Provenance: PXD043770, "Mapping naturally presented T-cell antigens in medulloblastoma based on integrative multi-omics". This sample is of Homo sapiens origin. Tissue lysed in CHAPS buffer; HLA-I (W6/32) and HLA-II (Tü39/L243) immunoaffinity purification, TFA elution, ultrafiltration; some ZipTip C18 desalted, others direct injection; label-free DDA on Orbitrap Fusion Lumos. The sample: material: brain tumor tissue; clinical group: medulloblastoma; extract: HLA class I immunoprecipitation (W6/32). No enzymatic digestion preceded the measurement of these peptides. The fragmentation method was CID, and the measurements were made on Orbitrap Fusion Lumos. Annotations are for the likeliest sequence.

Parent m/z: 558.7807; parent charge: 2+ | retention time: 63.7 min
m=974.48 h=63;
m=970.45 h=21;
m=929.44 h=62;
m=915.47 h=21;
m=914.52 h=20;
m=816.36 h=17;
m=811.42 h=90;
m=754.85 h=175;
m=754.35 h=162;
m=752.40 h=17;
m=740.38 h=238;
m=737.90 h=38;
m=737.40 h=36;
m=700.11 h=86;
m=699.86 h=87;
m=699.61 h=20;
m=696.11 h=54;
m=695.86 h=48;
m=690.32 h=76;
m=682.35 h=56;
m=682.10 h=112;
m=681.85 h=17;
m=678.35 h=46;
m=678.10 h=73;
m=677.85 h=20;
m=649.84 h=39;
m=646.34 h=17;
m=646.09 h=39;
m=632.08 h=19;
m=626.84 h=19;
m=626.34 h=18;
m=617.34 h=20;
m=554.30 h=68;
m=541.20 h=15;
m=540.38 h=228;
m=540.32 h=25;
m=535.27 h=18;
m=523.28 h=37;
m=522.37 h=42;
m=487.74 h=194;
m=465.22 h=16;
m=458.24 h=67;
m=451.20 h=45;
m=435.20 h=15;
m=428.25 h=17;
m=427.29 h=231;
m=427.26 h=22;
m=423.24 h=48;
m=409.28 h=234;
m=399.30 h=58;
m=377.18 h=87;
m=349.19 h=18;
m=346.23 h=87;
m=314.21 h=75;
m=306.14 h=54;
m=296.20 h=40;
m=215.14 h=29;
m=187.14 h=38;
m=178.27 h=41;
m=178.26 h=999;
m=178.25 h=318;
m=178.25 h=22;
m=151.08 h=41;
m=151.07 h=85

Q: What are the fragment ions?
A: 740.38 y5 | 487.74 y7 2+ | 811.42 y6 | 377.18 b4 | 554.30 y4 | 974.48 y7 | 306.14 b3 | 970.45 b8 | 349.19 a4

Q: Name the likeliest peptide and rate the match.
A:
1. AAYAWPFYK [0.99]

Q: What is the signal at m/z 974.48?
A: The ion at m/z 974.48 is y7, corresponding to the last 7 residues (YAWPFYK), charge 1+.

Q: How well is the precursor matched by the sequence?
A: Theory gives m/z 558.7793; the error is then +2.5 ppm.